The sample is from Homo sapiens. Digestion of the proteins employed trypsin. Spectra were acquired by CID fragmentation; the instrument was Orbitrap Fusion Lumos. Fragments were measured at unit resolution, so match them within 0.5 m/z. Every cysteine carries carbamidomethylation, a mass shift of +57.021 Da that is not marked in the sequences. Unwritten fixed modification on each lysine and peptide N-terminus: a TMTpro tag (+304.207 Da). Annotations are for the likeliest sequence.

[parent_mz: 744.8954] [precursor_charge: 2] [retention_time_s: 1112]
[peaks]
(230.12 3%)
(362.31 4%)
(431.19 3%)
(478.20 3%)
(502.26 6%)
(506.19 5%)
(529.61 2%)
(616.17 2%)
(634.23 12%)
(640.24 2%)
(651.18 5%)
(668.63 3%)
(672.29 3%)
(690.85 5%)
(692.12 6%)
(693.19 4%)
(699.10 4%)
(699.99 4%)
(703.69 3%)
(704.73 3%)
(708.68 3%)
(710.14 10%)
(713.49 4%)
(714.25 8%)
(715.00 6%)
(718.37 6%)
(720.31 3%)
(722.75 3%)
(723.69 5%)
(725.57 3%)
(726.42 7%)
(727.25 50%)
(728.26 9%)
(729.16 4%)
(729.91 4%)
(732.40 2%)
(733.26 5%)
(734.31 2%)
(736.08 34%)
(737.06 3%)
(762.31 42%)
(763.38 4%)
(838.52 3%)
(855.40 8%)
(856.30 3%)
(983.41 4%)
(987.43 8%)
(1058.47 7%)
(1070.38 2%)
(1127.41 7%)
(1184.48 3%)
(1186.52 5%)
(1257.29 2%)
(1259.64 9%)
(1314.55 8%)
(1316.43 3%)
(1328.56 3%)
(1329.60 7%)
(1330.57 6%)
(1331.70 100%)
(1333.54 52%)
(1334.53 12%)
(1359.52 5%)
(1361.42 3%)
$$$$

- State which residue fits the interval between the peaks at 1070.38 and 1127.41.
  Observed 57.03, residue mass 57.02, matched to glycine (G).

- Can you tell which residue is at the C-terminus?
  R, arginine.

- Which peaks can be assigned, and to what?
  431.19 [y3+], 478.20 [a3+], 502.26 [y4+], 506.19 [b3+], 616.17 [b4-H2O+], 634.23 [b4+], 710.14 [y6-NH3+], 727.25 [y6+], 728.26 [y6+ isotope], 736.08 [p-H2O++], 762.31 [b5+], 763.38 [b5+ isotope], 855.40 [y7+], 856.30 [y7+ isotope], 983.41 [y8+], 987.43 [b7+], 1058.47 [b8+], 1070.38 [y9+], 1127.41 [y10+], 1186.52 [b9+], 1314.55 [b10+]

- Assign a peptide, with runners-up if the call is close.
  GGSQQPQAQQR
ID confidence: high
Alternatives: n/a